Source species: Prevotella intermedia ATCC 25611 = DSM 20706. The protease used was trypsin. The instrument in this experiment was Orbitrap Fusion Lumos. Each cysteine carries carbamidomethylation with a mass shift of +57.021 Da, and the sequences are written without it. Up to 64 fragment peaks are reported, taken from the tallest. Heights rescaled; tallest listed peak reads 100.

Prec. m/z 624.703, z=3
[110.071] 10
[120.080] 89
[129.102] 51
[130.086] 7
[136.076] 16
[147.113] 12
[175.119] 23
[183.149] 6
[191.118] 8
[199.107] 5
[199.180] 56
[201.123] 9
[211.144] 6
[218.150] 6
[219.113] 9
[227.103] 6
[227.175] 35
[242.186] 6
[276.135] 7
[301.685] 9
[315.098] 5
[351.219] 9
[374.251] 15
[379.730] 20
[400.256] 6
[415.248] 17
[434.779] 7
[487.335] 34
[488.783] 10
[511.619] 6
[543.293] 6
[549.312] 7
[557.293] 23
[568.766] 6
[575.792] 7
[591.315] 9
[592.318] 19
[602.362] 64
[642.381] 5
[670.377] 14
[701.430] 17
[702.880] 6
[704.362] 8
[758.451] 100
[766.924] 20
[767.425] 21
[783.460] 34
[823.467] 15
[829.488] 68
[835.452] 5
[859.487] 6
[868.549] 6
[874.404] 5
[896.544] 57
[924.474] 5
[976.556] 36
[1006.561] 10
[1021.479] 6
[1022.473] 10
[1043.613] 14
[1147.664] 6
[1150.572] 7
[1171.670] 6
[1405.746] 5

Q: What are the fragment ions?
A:
- 175.119: y1
- 374.251: y3
- 487.335: y4
- 602.362: y5
- 301.685: y5++
- 701.430: y6
- 351.219: y6++
- 758.451: y7
- 379.730: y7++
- 829.488: y8
- 415.248: y8++
- 976.556: y9
- 488.783: y9++
- 702.880: y13++
- 766.924: y14++
- 511.619: y14+++
- 823.467: y15++
- 227.175: b2
- 783.460: b7
- 896.544: b8
- 1043.613: b9
- 1171.670: b11
- 549.312: b10-NH3++
- 199.180: a2
- 868.549: a8
- 191.118: internal-FA-CO
- 219.113: internal-FA
- 242.186: internal-IK
- 276.135: internal-FAG
- 120.080: imm F
- 767.425: y14++ M+1

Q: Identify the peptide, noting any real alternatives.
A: LLIKEEGIFAGVDIAKR
Conf.: 99%
Also possible: none found